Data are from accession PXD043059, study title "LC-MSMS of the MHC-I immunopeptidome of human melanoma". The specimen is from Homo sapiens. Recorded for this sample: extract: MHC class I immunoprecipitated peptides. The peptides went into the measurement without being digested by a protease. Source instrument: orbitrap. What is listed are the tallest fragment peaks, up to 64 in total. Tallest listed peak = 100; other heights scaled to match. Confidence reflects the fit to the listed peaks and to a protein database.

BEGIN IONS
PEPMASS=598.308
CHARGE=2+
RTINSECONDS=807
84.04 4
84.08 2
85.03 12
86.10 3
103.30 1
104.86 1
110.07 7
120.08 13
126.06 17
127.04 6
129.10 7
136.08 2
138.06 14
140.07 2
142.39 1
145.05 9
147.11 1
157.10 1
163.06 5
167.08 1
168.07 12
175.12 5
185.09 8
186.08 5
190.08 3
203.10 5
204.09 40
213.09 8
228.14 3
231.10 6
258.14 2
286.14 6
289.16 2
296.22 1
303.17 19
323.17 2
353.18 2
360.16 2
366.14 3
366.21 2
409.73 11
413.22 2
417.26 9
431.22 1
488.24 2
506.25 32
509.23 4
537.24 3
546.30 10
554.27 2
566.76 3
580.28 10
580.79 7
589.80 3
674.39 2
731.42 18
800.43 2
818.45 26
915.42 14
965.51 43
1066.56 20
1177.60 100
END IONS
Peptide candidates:
  ETFSGKEKNR	confident
PTMs: none
Chemical formula: C50H82N16O18
Theoretical neutral mass: 1194.5993 Da
Intensity explained: 33%
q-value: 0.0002
Protein: Zinc finger MYM-type protein 4 (ZMYM4, Q5VZL5)
Position in protein: 164-173
Species: Homo sapiens
Measured neutral mass: 1194.601 Da
Assigned peaks: 84.04: imm(E-H2O), 84.08: imm(K-NH3), 120.08: imm(F), 175.12: y1, 203.10: a2, 213.09: b2-H2O, 231.10: b2, 289.16: y2, 360.16: b3-H2O, 366.21: y6^2+, 409.73: y7^2+, 417.26: y3, 546.30: y4, 674.39: y5, 731.42: y6, 800.43: y7-H2O, 818.45: y7, 965.51: y8, 1066.56: y9